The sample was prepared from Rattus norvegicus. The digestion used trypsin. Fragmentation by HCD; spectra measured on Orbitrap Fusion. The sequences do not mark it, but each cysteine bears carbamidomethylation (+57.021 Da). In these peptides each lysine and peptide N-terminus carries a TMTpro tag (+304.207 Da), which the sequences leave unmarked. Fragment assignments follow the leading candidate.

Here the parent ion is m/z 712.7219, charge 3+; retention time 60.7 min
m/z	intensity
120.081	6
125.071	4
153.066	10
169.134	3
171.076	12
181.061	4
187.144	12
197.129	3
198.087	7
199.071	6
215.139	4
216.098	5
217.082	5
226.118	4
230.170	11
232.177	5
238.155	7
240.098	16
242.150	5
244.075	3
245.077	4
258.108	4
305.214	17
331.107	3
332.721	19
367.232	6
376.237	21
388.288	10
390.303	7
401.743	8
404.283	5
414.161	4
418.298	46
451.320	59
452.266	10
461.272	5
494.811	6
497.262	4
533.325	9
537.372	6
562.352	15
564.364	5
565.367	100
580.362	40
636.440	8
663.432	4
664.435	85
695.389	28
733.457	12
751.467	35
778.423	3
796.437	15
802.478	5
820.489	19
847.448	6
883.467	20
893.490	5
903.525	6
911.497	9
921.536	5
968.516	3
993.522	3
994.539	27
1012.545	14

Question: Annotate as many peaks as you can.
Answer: 451.320 is y1 +K; 580.362 is y2 +E; 695.389 is y3 +D; 796.437 is y4 +T; 883.467 is y5 +S; 418.298 is b1 +L; 565.367 is b2 +F; 664.435 is b3 +V; 751.467 is b4 +S; 911.497 is b5 +C; 1012.545 is b6 +T; 562.352 is y2-H2O; 778.423 is y4-H2O; 993.522 is y6-H2O; 497.262 is y6-H2O²⁺; 733.457 is b4-H2O; 893.490 is b5-H2O; 994.539 is b6-H2O; 390.303 is a1; 537.372 is a2; 636.440 is a3; 187.144 is int. TI-CO; 197.129 is int. TI-H2O; 198.087 is int. QS-H2O; 199.071 is int. TD-H2O; 215.139 is int. TI; 216.098 is int. QS; 217.082 is int. TD; 242.150 is int. IQ; 245.077 is int. DE; 120.081 is imm(F); 305.214 is whole tag

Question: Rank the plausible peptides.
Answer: LFVSCTIQSTDEK
Estimated probability: 99%

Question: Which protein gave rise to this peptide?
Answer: Acyl-coenzyme A thioesterase THEM4 (Them4, Q566R0), residues 198 to 210.

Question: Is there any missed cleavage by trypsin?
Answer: No missed cleavages.